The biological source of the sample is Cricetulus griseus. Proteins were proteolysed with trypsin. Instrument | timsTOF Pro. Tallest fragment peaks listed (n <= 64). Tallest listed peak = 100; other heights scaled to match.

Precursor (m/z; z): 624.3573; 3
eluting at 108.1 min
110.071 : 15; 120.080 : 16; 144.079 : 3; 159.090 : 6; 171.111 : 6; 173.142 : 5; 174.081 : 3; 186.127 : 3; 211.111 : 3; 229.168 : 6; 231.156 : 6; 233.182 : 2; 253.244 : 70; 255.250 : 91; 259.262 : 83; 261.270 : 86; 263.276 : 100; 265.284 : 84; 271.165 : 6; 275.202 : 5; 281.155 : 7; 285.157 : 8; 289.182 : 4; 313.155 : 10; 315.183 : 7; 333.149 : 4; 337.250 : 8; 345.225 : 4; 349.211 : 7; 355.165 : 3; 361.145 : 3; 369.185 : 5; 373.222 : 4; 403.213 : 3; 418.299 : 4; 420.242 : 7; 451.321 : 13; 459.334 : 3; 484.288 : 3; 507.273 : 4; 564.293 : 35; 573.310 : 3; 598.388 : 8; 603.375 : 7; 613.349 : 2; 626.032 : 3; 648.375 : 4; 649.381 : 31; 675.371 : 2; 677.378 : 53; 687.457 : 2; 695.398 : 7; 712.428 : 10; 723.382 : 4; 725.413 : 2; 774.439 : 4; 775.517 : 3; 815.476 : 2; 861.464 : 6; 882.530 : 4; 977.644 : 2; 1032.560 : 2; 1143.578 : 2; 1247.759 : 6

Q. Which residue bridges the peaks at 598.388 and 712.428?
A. The gap comes to 114.040. The residue that fits is asparagine (N), residue mass 114.043.

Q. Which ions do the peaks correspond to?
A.
* 451.321 = y1+
* 598.388 = y2+
* 712.428 = y3+
* 882.530 = y5+
* 420.242 = b1+
* 507.273 = b2+
* 564.293 = b3+
* 677.378 = b4+
* 774.439 = b5+
* 861.464 = b6+
* 695.398 = y3-NH3+
* 649.381 = a4+
* 120.080 = imm. F

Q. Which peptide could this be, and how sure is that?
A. [TMTpro]-DSGLPSQGLNFK[TMTpro] (99%)

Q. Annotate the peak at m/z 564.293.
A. Assignment for m/z 564.293: b3+, i.e. the first 3 residues (DSG), charge 1+.